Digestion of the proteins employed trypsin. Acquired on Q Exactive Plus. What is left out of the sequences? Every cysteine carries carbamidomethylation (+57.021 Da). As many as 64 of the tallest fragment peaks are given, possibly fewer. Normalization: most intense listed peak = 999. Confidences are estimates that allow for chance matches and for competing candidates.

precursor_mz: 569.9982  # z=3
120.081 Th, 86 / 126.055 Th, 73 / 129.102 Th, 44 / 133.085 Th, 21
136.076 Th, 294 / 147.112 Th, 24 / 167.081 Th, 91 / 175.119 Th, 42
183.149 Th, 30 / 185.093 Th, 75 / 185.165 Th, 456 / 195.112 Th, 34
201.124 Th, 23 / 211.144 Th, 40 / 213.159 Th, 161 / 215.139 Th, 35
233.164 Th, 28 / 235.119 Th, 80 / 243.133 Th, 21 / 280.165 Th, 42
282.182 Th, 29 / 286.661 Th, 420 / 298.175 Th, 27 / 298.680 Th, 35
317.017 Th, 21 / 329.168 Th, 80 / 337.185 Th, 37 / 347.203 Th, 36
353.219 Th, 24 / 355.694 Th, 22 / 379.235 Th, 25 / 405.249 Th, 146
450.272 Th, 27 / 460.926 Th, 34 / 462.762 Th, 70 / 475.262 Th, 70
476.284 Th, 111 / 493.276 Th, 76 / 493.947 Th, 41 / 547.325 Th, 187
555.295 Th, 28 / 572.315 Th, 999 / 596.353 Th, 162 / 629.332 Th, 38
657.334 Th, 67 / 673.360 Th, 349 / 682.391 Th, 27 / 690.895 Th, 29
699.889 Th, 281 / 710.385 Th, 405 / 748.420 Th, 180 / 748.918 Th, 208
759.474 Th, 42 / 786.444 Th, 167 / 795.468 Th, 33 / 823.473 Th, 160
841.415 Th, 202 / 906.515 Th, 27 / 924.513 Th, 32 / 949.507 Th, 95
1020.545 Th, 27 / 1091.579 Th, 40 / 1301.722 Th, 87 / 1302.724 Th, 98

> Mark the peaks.
175.119: y1; 347.203: y3; 475.262: y4; 572.315: y5; 286.661: y5++; 673.360: y6; 337.185: y6++; 786.444: y7; 949.507: y8; 1020.545: y9; 1091.579: y10; 1301.722: y12; 699.889: y13++; 748.420: y14++; 213.159: b2; 759.474: b8; 185.165: a2; 183.149: internal IP-CO; 195.112: internal PP; 211.144: internal IP; 215.139: internal LT; 282.182: internal PIA; 353.219: internal PIAA; 379.235: internal PPIA; 405.249: internal IPPP; 450.272: internal PPIAA; 476.284: internal PPPIA; 547.325: internal PPPIAA; 136.076: imm(Y); 748.918: y14++ 13C; 1302.724: y12 13C

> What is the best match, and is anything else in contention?
VIPPPIAAYLTPQTAR, near certain, 99%